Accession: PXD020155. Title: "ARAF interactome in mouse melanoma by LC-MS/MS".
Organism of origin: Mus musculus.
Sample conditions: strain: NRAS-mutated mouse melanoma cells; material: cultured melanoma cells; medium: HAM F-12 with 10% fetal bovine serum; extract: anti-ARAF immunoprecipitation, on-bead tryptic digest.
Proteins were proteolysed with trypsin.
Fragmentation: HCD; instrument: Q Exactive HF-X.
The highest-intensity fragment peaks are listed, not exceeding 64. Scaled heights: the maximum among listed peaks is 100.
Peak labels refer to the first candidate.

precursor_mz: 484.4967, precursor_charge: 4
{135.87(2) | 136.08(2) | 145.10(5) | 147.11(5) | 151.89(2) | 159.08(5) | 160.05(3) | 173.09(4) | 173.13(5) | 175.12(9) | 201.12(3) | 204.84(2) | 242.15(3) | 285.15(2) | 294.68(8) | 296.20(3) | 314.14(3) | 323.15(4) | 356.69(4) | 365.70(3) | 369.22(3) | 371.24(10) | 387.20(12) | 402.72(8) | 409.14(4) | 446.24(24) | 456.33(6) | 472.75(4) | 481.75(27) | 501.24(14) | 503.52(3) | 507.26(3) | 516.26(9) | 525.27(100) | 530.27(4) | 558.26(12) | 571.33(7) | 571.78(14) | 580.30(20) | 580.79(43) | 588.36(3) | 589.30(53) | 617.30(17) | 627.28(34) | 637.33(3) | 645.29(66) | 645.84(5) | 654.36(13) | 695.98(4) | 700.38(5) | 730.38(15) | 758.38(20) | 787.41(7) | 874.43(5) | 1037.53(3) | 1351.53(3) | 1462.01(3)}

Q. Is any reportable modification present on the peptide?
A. No modifications to list.

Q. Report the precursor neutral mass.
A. 1933.958 Da, obtained as 4 × (m/z − 1.00728).

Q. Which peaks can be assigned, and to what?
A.
525.27	y10++
645.29	b7
589.30	y11++
580.79	y11-NH3++
627.28	b7-H2O
481.75	y9++
446.24	y8++
580.30	y11-H2O++
758.38	b8
617.30	a7
730.38	a8
501.24	b5
558.26	b6
175.12	y1
516.26	y10-H2O++
294.68	y5++
402.72	y7++
787.41	y7-NH3
571.33	y5-NH3
159.08	int(SA)
145.10	int(TA-CO)
700.38	y6-NH3
173.13	int(SL-CO)
645.84	y12++
323.15	b7++
173.09	int(TA)
472.75	y9-H2O++
530.27	a6
588.36	y5
242.15	int(LQ)
637.33	y12-NH3++
314.14	b7-H2O++
201.12	int(SL)

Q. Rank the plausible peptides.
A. GRTADGSLQSASSEGSRLR (almost certain)